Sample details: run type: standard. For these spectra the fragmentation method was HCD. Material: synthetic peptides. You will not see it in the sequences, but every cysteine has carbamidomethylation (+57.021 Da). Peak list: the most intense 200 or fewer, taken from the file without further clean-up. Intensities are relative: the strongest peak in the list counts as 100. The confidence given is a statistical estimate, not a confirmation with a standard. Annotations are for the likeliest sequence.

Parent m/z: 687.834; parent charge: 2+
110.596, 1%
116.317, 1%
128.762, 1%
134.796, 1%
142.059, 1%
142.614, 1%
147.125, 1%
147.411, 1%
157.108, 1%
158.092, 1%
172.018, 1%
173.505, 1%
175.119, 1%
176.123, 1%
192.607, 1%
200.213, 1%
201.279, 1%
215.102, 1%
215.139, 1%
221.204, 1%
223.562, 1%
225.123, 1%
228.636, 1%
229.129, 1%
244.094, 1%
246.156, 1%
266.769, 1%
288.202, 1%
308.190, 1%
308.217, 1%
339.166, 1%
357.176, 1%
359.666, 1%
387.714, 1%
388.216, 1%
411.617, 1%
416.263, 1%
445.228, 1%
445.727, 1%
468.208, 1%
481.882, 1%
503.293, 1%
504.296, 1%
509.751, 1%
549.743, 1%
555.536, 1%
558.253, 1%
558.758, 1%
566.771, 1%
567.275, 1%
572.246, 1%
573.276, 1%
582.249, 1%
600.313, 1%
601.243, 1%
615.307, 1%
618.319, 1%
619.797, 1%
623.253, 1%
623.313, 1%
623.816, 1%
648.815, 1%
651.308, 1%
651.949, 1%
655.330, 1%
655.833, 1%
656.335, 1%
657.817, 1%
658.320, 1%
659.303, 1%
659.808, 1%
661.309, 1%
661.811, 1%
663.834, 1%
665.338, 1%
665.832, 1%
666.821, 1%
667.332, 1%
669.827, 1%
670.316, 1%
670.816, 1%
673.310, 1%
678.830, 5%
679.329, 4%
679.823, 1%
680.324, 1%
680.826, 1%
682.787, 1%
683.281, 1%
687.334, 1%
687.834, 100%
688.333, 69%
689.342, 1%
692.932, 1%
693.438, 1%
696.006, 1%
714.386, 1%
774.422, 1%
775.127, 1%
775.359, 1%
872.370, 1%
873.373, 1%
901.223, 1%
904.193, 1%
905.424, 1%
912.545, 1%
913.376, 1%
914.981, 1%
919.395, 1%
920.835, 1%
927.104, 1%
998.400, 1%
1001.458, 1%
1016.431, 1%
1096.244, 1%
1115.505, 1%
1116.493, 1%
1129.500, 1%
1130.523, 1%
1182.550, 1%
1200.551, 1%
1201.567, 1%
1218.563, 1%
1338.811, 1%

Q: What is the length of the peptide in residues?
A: Number of residues: 12.

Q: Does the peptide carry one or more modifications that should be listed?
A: No, nothing to report.

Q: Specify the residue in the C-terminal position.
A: R, arginine.

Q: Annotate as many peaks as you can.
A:
ion	m/z
y1	175.119
y2	246.156
y4	416.263
y5	503.293
y6	618.319
y7	774.422
y7++	387.714
y8++	445.228
y9++	509.751
y10++	566.771
y11++	623.313
b3	357.176
b5	601.243
b7	872.370
b9	1016.431
b11	1200.551
y1-H2O	157.108
y1-NH3	158.092
y2-NH3	229.129
y6-H2O	600.313
y9-NH3	1001.458
y10-NH3	1115.505
y10-NH3++	558.253
b2-H2O	225.123
b3-H2O	339.166
b4-H2O	468.208
a2	215.139
precursor-H2O++	678.830
precursor++	687.834
internal NE	244.094
y1 isotope	176.123
y7++ isotope	388.216
y8++ isotope	445.727
y5 isotope	504.296
y10-NH3++ isotope	558.758
y10++ isotope	567.275
y11++ isotope	623.816
precursor-H2O++ isotope	679.329
precursor++ isotope	688.333
b7 isotope	873.373

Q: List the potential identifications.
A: ELNEDRDSGIAR (99%)

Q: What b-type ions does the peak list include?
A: b3, b5, b7, b9 and b11.